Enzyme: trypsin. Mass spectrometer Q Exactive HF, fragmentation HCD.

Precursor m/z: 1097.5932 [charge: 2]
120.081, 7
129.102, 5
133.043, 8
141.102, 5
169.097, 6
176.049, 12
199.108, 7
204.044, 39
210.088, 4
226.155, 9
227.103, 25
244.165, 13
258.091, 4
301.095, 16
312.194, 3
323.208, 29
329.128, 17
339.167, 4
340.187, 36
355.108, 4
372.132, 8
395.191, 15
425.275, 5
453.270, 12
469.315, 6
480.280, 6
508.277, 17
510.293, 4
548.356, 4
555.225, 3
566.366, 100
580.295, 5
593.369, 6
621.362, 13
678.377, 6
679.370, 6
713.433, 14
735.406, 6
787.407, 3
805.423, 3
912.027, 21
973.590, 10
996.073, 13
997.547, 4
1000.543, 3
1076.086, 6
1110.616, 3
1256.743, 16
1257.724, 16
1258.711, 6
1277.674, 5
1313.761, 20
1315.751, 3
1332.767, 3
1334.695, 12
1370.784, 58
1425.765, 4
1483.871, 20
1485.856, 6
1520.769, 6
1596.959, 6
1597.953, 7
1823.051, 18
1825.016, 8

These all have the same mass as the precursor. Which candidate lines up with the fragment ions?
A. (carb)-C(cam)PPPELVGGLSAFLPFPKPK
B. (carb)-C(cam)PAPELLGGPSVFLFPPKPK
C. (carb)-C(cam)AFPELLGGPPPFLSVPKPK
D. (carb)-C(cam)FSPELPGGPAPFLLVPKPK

B fits best.

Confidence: 0.90
Peaks accounted for: 566.366 is y5+, 1370.784 is y13+, 204.044 is b1+, 340.187 is int PEL, 323.208 is int PPK, 227.103 is int PE, 912.027 is y17++, 1313.761 is y12+, 1483.871 is y14+, 1823.051 is y17+, 508.277 is int PAPEL, 301.095 is b2+, 1256.743 is y11+, 395.191 is int PAPE, 713.433 is y6+, 996.073 is y19++, 621.362 is int PAPELL, 244.165 is y2+, 176.049 is a1+, 453.270 is int PELL, 973.590 is y8+, 226.155 is y2-H2O+, 133.043 is immonium C(cam), 372.132 is b3+, 1597.953 is y15+ M+1, 120.081 is immonium F, 199.108 is int PE-CO, 1596.959 is y15+, 169.097 is int PA, 469.315 is y4+, 141.102 is int PA-CO, 129.102 is y1-H2O+, 510.293 is int PELLG